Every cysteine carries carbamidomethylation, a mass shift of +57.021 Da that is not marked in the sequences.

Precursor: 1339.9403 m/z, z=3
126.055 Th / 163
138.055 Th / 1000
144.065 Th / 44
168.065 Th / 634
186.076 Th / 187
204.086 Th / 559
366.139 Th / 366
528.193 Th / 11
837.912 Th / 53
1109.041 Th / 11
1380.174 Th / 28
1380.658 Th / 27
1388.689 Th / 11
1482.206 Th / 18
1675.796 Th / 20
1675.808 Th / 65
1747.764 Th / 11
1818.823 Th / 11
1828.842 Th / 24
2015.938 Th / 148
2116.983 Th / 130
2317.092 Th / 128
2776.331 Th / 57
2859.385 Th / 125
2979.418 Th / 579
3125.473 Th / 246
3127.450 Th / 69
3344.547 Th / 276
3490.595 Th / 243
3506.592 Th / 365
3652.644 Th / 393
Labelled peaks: nothing assigned
Best match: unidentified
Neutral mass: 4016.799 Da

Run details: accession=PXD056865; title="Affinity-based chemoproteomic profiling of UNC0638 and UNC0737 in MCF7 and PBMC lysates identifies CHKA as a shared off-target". Origin (species): Homo sapiens. Sample conditions: strain: peripheral blood mononuclear cells; material: whole cell lysate; extract: affinity pull-down on immobilised UNC0965 (biotinylated UNC0638). The digesting enzyme was trypsin. Source instrument: Q Exactive. Charge deconvolution was applied to those fragments whose charge was readable.